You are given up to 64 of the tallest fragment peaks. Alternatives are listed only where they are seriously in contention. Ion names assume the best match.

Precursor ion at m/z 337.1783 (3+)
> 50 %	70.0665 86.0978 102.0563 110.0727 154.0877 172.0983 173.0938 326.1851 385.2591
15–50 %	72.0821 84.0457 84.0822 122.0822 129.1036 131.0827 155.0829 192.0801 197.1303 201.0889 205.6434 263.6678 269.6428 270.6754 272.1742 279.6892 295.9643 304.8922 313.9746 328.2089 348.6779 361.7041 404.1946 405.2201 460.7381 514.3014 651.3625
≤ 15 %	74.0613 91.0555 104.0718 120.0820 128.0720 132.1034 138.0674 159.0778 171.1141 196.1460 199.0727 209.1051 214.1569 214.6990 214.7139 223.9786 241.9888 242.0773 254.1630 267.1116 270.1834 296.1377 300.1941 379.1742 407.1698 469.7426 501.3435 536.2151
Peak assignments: 132.10 = y1, 385.26 = y3, 514.30 = y4, 651.36 = y5, 326.19 = y5++, 361.70 = y6++, 405.22 = y7++, 469.74 = y8++, 201.09 = b2, 460.74 = y8-H2O++, 173.09 = a2, 296.14 = int. SAH, 70.07 = imm. P, 84.05 = imm. E-H2O, 86.10 = imm. L/I, 102.06 = imm. E, 110.07 = imm. H
Match: AESAHEPRL
Assignment confidence: confident, 99%
Next best: none close
PTMs: none; Elemental formula: C42H68N14O15; Error: +14.1 ppm; Explained intensity: 41%; Protein match: A-kinase anchor protein 12 (AKAP12, Q02952); Organism: Homo sapiens; Residues whose order the peaks leave open: P7-R8

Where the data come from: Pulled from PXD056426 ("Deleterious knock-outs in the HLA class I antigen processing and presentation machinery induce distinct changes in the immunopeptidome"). Organism: Homo sapiens. The study examines how knocking out single genes of the HLA class I antigen processing and presentation machinery (B2M, TAP1, TAP2, TAPBP, IRF2, PDIA3, ERAP1, GANAB, SPPL3, CANX, CALR) in isogenic HAP1 cells changes the presented immunopeptidome compared with wild type cells. Three biological replicates per clone were immunoprecipitated for HLA-I peptides and measured by DDA and DIA, alongside shotgun proteomics. Recorded for this sample: strain: HAP1; material: cultured cells; extract: HLA class I immunopeptides (W6/32 immunoprecipitation). The analysis was done without digesting the sample with a protease. Fragmentation was carried out by HCD, with Q Exactive HF as the instrument.